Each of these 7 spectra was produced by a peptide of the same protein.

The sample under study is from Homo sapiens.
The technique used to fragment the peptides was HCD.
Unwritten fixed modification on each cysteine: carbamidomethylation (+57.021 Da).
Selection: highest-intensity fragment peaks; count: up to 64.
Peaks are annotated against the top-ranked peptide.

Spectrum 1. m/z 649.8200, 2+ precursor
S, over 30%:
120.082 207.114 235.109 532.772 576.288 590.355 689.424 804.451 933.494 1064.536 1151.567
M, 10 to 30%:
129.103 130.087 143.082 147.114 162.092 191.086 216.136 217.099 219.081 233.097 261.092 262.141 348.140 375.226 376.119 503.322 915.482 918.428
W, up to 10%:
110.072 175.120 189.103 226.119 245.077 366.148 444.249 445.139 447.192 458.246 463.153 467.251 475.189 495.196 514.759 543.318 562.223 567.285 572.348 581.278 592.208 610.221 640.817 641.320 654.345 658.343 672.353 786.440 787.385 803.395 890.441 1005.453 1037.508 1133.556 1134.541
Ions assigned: 503.322 [y4+], 590.355 [y5+], 689.424 [y6+], 804.451 [y7+], 933.494 [y8+], 467.251 [y8++], 1064.536 [y9+], 532.772 [y9++], 1151.567 [y10+], 576.288 [y10++], 235.109 [b2+], 366.148 [b3+], 495.196 [b4+], 610.221 [b5+], 572.348 [y5-H2O+], 786.440 [y7-H2O+], 915.482 [y8-H2O+], 458.246 [y8-H2O++], 1133.556 [y10-H2O+], 1134.541 [y10-NH3+], 567.285 [y10-H2O++], 217.099 [b2-H2O+], 348.140 [b3-H2O+], 592.208 [b5-H2O+], 207.114 [a2+], 640.817 [parent-H2O++], 641.320 [parent-NH3++], 216.136 [internal-SK], 245.077 [internal-ED], 120.082 [immonium F]
Assignment: FSMEDVSKRLS
Chance of being right: 90%
Lower-ranked matches: nothing close

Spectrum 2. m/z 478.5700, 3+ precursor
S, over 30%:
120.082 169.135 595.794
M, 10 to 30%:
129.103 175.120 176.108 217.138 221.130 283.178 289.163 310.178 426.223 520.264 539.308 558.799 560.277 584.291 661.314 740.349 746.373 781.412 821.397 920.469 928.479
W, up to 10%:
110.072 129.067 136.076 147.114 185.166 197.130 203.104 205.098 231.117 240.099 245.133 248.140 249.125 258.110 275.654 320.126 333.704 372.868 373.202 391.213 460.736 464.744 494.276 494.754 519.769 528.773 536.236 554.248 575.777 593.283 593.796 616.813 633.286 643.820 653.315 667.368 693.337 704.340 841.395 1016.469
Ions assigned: 175.120 [y1+], 289.163 [y2+], 426.223 [y3+], 539.308 [y4+], 667.368 [y5+], 781.412 [y6+], 391.213 [y6++], 928.479 [y7+], 464.744 [y7++], 528.773 [y8++], 643.820 [y10++], 249.125 [b2+], 520.264 [y8-NH3++], 584.291 [y9-H2O++], 231.117 [b2-H2O+], 221.130 [a2+], 240.099 [internal-EQ-H2O], 258.110 [internal-EQ], 110.072 [immonium H], 120.082 [immonium F]
Assignment: FTEQFNQLHNR
Chance of being right: 99%
Lower-ranked matches: nothing close

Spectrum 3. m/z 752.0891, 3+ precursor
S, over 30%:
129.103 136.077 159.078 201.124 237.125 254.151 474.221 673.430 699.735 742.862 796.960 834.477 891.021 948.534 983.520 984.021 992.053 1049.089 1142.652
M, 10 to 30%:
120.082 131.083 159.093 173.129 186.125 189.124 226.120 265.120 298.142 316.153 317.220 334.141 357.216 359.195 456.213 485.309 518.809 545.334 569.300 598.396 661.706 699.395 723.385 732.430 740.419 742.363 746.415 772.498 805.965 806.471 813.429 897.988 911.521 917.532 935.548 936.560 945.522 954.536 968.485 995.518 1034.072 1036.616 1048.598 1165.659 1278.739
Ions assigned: 189.124 [y2+], 317.220 [y3+], 545.334 [y5+], 673.430 [y6+], 772.498 [y7+], 1036.616 [y9+], 518.809 [y9++], 1165.659 [y10+], 1278.739 [y11+], 732.430 [y13++], 805.965 [y14++], 834.477 [y15++], 891.021 [y16++], 948.534 [y17++], 992.053 [y18++], 661.706 [y18+++], 1048.598 [y19++], 699.395 [y19+++], 159.078 [b2+], 359.195 [b4+], 474.221 [b5+], 796.960 [y14-H2O++], 254.151 [b3-H2O+], 456.213 [b5-H2O+], 569.300 [b6-H2O+], 131.083 [a2+], 746.415 [parent-NH3+++], 173.129 [internal-SL-CO], 186.125 [internal-GK], 201.124 [internal-SL], 237.125 [internal-TY-CO], 265.120 [internal-TY], 298.142 [internal-LSD-H2O], 316.153 [internal-LSD], 357.216 [internal-KLD], 485.309 [internal-KLDK], 120.082 [immonium F], 136.077 [immonium Y], 699.735 [y19+++ isotope], 806.471 [y14++ isotope]
Assignment: ASLSDIGFGKLETYVKLDKLG
Chance of being right: 99%
Lower-ranked matches: nothing close

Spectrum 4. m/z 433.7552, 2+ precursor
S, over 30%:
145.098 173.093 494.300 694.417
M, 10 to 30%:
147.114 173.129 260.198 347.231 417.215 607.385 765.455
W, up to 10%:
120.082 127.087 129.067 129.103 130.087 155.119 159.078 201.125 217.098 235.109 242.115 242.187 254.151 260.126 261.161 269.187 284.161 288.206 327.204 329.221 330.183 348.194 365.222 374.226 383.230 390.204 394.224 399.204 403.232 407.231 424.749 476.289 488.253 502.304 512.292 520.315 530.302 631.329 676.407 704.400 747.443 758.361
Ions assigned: 147.114 [y1+], 260.198 [y2+], 347.231 [y3+], 494.300 [y4+], 607.385 [y5+], 694.417 [y6+], 765.455 [y7+], 383.230 [y7++], 173.093 [b2+], 260.126 [b3+], 129.103 [y1-H2O+], 130.087 [y1-NH3+], 242.187 [y2-H2O+], 329.221 [y3-H2O+], 476.289 [y4-H2O+], 676.407 [y6-H2O+], 747.443 [y7-H2O+], 374.226 [y7-H2O++], 242.115 [b3-H2O+], 145.098 [a2+], 424.749 [parent-H2O++], 159.078 [internal-AS], 173.129 [internal-SI-CO], 201.125 [internal-SI], 217.098 [internal-FS-H2O], 235.109 [internal-FS], 261.161 [internal-IF], 330.183 [internal-SIF-H2O], 348.194 [internal-SIF], 120.082 [immonium F]
Assignment: TASIFSLK
Chance of being right: 99%
Lower-ranked matches: nothing close

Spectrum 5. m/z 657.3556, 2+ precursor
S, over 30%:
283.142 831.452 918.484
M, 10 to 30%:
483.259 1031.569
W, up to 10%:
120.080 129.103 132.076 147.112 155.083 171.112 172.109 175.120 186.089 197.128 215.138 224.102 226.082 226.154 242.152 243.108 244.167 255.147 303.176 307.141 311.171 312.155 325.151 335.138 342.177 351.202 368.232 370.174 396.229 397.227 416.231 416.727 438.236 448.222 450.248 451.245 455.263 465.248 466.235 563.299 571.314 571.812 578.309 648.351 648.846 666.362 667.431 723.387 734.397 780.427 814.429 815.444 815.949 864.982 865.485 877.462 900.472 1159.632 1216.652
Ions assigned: 175.120 [y1+], 303.176 [y2+], 450.248 [y3+], 578.309 [y4+], 734.397 [y6+], 831.452 [y7+], 416.231 [y7++], 918.484 [y8+], 1031.569 [y9+], 1159.632 [y10+], 1216.652 [y11+], 155.083 [b2+], 283.142 [b3+], 396.229 [b4+], 483.259 [b5+], 814.429 [y7-NH3+], 900.472 [y8-H2O+], 571.314 [y10-H2O++], 465.248 [b5-H2O+], 466.235 [b5-NH3+], 255.147 [a3+], 368.232 [a4+], 455.263 [a5+], 648.351 [parent-H2O++], 648.846 [parent-NH3++], 186.089 [internal-GQ], 242.152 [internal-QL], 120.080 [immonium F], 571.812 [y10-H2O++ isotope]
Assignment: PGQLSPGVQFQR
Chance of being right: 99%
Lower-ranked matches: nothing close

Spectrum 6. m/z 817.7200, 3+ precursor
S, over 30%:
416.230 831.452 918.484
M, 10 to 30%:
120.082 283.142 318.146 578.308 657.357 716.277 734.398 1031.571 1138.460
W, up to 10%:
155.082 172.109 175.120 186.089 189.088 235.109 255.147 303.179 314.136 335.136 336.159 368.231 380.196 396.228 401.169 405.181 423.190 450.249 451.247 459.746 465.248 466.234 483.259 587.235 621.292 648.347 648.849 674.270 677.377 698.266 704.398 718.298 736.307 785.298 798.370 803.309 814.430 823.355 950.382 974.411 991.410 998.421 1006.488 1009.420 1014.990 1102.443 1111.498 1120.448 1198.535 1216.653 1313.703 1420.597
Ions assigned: 175.120 [y1+], 303.179 [y2+], 450.249 [y3+], 578.308 [y4+], 677.377 [y5+], 734.398 [y6+], 831.452 [y7+], 416.230 [y7++], 918.484 [y8+], 459.746 [y8++], 1031.571 [y9+], 1216.653 [y11+], 1313.703 [y12+], 657.357 [y12++], 1014.990 [y19++], 189.088 [b2+], 336.159 [b3+], 423.190 [b4+], 621.292 [b6+], 823.355 [b8+], 1009.420 [b10+], 1138.460 [b11+], 1420.597 [b14+], 814.430 [y7-NH3+], 648.347 [y12-H2O++], 648.849 [y12-NH3++], 318.146 [b3-H2O+], 405.181 [b4-H2O+], 991.410 [b10-H2O+], 1120.448 [b11-H2O+], 155.082 [internal-PG], 186.089 [internal-GQ], 235.109 [internal-FS], 283.142 [internal-PGQ], 314.136 [internal-PTD], 396.228 [internal-PGQL], 401.169 [internal-SPTD], 483.259 [internal-PGQLS], 587.235 [internal-PTDSGE], 120.082 [immonium F]
Assignment: STFSPTDSGEEPGQLSPGVQFQR
Chance of being right: 90%
Lower-ranked matches: nothing close

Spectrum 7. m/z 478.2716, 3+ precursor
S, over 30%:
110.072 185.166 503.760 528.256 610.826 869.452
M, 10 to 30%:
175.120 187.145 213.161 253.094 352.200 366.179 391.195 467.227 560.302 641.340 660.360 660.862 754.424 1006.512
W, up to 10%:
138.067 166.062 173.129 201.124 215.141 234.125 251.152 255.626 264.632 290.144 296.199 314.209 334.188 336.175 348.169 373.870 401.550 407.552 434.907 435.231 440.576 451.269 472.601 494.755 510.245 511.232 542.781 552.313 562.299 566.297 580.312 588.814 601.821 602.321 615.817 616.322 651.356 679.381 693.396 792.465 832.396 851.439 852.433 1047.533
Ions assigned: 175.120 [y1+], 391.195 [y3+], 528.256 [y4+], 264.632 [y4++], 641.340 [y5+], 754.424 [y6+], 869.452 [y7+], 435.231 [y7++], 1006.512 [y8+], 503.760 [y8++], 560.302 [y9++], 373.870 [y9+++], 610.826 [y10++], 407.552 [y10+++], 660.360 [y11++], 440.576 [y11+++], 213.161 [b2+], 314.209 [b3+], 679.381 [b6+], 792.465 [b7+], 510.245 [y4-H2O+], 511.232 [y4-NH3+], 255.626 [y4-H2O++], 851.439 [y7-H2O+], 852.433 [y7-NH3+], 494.755 [y8-H2O++], 601.821 [y10-H2O++], 651.356 [y11-H2O++], 296.199 [b3-H2O+], 185.166 [a2+], 173.129 [internal-VT-CO], 187.145 [internal-TL-CO], 201.124 [internal-VT], 215.141 [internal-TL], 251.152 [internal-LH], 253.094 [internal-HD], 334.188 [internal-TLH-H2O], 352.200 [internal-TLH], 366.179 [internal-LHD], 451.269 [internal-VTLH], 467.227 [internal-TLHD], 110.072 [immonium H], 602.321 [y10-H2O++ isotope], 660.862 [y11++ isotope]
Assignment: IVTLHDLIHTDR
Chance of being right: 99%
Lower-ranked matches: nothing close

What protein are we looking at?
Cyclin-dependent kinase 18 (CDK18, Q07002).

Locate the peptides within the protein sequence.
FTEQFNQLHNR (30-40), STFSPTDSGEEPGQLSPGVQFQR (59-81), PGQLSPGVQFQR (70-81), FSMEDVSKRLS (88-98), ASLSDIGFGKLETYVKLDKLG (131-151), IVTLHDLIHTDR (202-213), TASIFSLK (438-445).

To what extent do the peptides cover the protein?
Coverage = 86/474 residues = 18%.